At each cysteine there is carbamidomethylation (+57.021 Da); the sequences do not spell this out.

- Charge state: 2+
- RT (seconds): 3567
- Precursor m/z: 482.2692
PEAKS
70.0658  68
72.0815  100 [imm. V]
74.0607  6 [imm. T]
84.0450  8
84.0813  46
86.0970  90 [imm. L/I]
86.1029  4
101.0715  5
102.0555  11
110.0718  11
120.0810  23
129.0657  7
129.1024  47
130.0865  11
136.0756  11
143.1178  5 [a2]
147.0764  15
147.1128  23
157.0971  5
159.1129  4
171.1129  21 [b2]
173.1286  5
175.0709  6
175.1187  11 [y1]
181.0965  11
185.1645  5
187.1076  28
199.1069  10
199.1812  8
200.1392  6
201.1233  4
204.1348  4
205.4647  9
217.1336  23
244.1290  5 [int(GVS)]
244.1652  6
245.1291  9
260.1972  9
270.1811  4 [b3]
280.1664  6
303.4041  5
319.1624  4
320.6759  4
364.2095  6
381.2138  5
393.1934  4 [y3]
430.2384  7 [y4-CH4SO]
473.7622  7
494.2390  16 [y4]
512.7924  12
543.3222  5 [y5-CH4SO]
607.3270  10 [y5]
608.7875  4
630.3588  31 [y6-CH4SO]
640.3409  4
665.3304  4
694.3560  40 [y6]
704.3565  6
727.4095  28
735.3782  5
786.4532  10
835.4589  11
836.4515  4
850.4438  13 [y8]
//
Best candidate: LGVSLTM[Oxidation]AR
Confidence: almost certain, 99%
Elemental formula: C40H74N12O13S; Precursor error: +2.0 ppm; Bond coverage: 7 of 8; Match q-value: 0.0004; Taxon: Homo sapiens; Order not fixed by the main ion series: M7-A8

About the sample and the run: In terms of species, the sample is from Homo sapiens. Recorded for this sample: material: cells; extract: anti-Flag immunoprecipitation. Proteins were proteolysed with trypsin. Instrument and fragmentation method: Q Exactive HF, HCD.